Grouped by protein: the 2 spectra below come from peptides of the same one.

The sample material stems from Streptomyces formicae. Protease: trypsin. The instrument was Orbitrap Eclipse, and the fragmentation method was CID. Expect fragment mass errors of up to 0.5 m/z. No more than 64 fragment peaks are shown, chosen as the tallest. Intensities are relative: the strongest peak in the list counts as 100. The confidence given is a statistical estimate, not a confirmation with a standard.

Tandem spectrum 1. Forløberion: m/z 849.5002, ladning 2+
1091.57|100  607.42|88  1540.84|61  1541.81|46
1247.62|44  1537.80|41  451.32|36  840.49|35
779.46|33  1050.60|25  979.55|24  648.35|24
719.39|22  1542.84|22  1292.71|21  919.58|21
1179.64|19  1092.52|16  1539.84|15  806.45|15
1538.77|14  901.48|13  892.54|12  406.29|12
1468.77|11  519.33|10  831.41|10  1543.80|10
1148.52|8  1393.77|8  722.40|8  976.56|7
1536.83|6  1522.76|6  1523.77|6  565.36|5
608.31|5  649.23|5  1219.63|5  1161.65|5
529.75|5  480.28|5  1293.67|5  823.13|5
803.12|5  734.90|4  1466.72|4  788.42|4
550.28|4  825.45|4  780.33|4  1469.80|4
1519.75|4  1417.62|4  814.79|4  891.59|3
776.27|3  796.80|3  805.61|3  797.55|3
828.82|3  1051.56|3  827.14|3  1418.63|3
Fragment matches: 451.32 (y1+), 550.28 (y2+), 607.42 (y3+), 722.40 (y4+), 779.46 (y5+), 892.54 (y6+), 979.55 (y7+), 1050.60 (y8+), 1179.64 (y9+), 1292.71 (y10+), 406.29 (b1+), 519.33 (b2+), 648.35 (b3+), 719.39 (b4+), 806.45 (b5+), 919.58 (b6+), 976.56 (b7+), 1091.57 (b8+), 1148.52 (b9+), 1247.62 (b10+), 1161.65 (y9-H2O+), 788.42 (b5-H2O+), 901.48 (b6-H2O+), 891.59 (a6+), 1219.63 (a10+), 840.49 (p-H2O++), 608.31 (y3+ 13C), 649.23 (b3+ 13C), 780.33 (y5+ 13C), 1051.56 (y8+ 13C), 1092.52 (b8+ 13C), 1293.67 (y10+ 13C)
Putative IDs:
1. [TMTpro]-TIEASLGDGVK[TMTpro] (near certain)

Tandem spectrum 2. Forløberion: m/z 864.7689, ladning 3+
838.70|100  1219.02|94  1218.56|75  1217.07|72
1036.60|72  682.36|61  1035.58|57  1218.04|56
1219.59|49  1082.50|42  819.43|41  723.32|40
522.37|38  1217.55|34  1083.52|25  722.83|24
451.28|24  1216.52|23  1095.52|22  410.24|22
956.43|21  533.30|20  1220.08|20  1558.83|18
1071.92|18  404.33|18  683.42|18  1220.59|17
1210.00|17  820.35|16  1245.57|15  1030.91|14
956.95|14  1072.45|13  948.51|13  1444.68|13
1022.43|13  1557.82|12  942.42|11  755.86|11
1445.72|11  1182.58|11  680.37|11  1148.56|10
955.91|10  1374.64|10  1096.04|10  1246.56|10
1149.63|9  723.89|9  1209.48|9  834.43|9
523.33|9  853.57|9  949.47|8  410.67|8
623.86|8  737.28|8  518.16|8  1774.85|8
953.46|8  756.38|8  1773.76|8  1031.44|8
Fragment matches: 451.28 (y1+), 522.37 (y2+), 682.36 (y3+), 819.43 (y4+), 410.24 (y4++), 948.51 (y5+), 1035.58 (y6+), 518.16 (y6++), 1148.56 (y7+), 755.86 (y10++), 956.95 (y14++), 1030.91 (y15++), 404.33 (b1+), 533.30 (b2+), 680.37 (b3+), 737.28 (b4+), 953.46 (b6+), 1082.50 (b7+), 1245.57 (b8+), 1444.68 (b10+), 723.32 (b10++), 1557.82 (b11+), 1773.76 (b13+), 956.43 (b14++), 1071.92 (b16++), 523.33 (y2+ 13C), 683.42 (y3+ 13C), 949.47 (y5+ 13C), 1083.52 (b7+ 13C), 1149.63 (y7+ 13C), 1246.56 (b8+ 13C), 1445.72 (b10+ 13C), 1774.85 (b13+ 13C)
Putative IDs:
1. [TMTpro]-VEFGESEYQAISEHC[Carbamidomethyl]AK[TMTpro] (near certain)

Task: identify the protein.
N-acetylneuraminate synthase (KY5_4998, A0A291QES1).

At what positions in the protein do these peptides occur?
VEFGESEYQAISEHCAK (95-111), TIEASLGDGVK (273-283).

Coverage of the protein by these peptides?
Of 316 residues, they cover 28 (9%).